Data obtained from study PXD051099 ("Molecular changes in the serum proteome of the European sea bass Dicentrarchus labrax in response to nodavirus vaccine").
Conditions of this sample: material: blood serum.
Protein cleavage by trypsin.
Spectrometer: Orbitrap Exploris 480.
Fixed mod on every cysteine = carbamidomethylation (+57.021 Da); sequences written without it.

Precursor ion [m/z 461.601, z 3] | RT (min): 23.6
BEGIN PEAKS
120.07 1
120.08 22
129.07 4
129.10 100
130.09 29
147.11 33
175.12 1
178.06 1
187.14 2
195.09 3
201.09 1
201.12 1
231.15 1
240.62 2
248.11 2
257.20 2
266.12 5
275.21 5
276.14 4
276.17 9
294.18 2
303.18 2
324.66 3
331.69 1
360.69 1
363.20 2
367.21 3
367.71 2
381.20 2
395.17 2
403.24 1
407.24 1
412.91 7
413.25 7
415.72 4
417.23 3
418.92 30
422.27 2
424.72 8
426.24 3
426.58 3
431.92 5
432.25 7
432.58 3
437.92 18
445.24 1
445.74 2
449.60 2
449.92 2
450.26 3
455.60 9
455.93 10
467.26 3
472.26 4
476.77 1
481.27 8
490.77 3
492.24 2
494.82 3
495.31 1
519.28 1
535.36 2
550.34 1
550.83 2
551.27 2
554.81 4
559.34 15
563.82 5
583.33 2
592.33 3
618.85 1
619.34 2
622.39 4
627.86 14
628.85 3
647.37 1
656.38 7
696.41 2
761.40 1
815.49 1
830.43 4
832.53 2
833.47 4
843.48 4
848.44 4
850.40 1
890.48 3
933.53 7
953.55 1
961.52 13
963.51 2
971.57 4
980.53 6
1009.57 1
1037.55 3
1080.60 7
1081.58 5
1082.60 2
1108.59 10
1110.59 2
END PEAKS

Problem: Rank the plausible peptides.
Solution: AGHERPISLFKK, 0.99

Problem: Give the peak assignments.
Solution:
* 120.08 = immonium F
* 129.07 = b2
* 129.10 = y1-H2O
* 130.09 = y1-NH3
* 147.11 = y1
* 195.09 = internal GH
* 201.12 = internal IS
* 248.11 = b3-H2O
* 257.20 = y2-H2O
* 266.12 = b3
* 275.21 = y2
* 276.14 = b5(2+)
* 276.17 = internal FK
* 324.66 = b6(2+)
* 381.20 = b7(2+)
* 395.17 = b4
* 415.72 = b8-H2O(2+)
* 418.92 = y10(3+)
* 422.27 = y3
* 424.72 = b8(2+)
* 437.92 = y11(3+)
* 455.60 = precursor-H2O(3+)
* 455.93 = precursor-NH3(3+)
* 472.26 = b9-H2O(2+)
* 481.27 = b9(2+)
* 494.82 = y8(2+)
* 535.36 = y4
* 550.34 = y9-H2O(2+)
* 550.83 = y9-NH3(2+)
* 551.27 = b5
* 559.34 = y9(2+)
* 618.85 = b11(2+)
* 622.39 = y5
* 627.86 = y10(2+)
* 647.37 = y11-H2O(2+)
* 656.38 = y11(2+)
* 761.40 = b7
* 830.43 = b8-H2O
* 832.53 = y7
* 848.44 = b8
* 933.53 = a9
* 961.52 = b9
* 1080.60 = a10
* 1108.59 = b10